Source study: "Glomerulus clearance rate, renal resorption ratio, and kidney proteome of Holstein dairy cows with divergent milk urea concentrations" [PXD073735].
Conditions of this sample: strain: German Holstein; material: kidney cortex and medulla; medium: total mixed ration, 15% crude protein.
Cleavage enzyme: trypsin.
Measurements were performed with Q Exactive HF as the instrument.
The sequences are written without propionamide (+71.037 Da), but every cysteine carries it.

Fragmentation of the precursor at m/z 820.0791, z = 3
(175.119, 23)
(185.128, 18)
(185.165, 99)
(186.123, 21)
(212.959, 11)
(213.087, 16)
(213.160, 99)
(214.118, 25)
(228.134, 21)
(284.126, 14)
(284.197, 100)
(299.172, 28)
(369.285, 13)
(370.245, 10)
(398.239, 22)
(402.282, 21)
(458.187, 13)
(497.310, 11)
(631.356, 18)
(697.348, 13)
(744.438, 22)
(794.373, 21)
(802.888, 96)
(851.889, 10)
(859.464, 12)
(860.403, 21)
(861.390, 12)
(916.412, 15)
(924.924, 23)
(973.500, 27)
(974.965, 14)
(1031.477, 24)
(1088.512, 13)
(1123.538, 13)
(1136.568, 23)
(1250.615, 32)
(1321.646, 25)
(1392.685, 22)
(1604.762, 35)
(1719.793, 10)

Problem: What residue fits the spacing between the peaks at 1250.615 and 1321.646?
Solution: For a gap of 71.031, the match is alanine (A), with residue mass 71.037.

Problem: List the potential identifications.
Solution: VIAINVEDPDAANYNDINDVKR (very high)

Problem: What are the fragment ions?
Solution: 284.197: b3 | 213.160: b2 | 185.165: a2 | 802.888: y14 2+ | 1604.762: y14 | 1250.615: y10 | 299.172: int AIN | 973.500: y8 | 1321.646: y11 | 214.118: int NV | 1031.477: y18 2+ | 924.924: y16 2+ | 175.119: y1 | 1136.568: y9 | 1392.685: y12 | 398.239: int AINV | 744.438: y6 | 186.123: int NV-CO | 402.282: y3 | 228.134: int IN | 794.373: y14-NH3 2+ | 860.403: y15 2+ | 631.356: y5 | 185.128: int IA | 213.087: int DP | 916.412: y16-NH3 2+ | 284.126: int PDA | 458.187: int NVED | 1123.538: y20 2+ | 859.464: y7 | 1719.793: y15 | 851.889: y15-NH3 2+

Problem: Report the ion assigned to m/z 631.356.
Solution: m/z 631.356 corresponds to y5, i.e. the last 5 residues (NDVKR), charge 1+.

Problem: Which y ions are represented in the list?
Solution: y1, y3, y5, y6, y7, y8, y9, y10, y11, y12, y14, y15, y16, y18 and y20.